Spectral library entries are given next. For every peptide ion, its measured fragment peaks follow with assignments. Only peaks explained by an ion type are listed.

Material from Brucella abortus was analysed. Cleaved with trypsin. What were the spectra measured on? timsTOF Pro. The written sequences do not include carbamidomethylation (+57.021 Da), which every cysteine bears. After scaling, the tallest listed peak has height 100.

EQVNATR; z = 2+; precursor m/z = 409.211
240.100 / 11.4 = b2-H2O
259.138 / 10.8 = y2-NH3
276.172 / 7.4 = y2
285.157 / 8.4 = internal VNA
335.689 / 5.6 = y6-H2O(2+)
347.202 / 30.4 = y3
444.219 / 49.4 = y4-NH3
461.248 / 100.0 = y4
543.289 / 8.0 = y5-NH3
560.317 / 95.2 = y5
671.344 / 36.3 = y6-NH3
Probability: 0.95

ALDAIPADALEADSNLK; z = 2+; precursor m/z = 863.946
300.155 / 48.5 = b3
355.159 / 2.1 = internal PADA
371.194 / 100.0 = b4
374.234 / 3.9 = y3
456.281 / 36.9 = a5
468.242 / 8.0 = internal PADAL
484.280 / 40.9 = b5
576.307 / 9.9 = y5
647.337 / 9.0 = y6
678.850 / 4.5 = y13(2+)
889.460 / 3.8 = y8
960.509 / 2.3 = y9
1075.529 / 1.3 = y10
1146.570 / 7.7 = y11
1243.618 / 88.1 = y12
1356.698 / 2.8 = y13
Probability: 0.99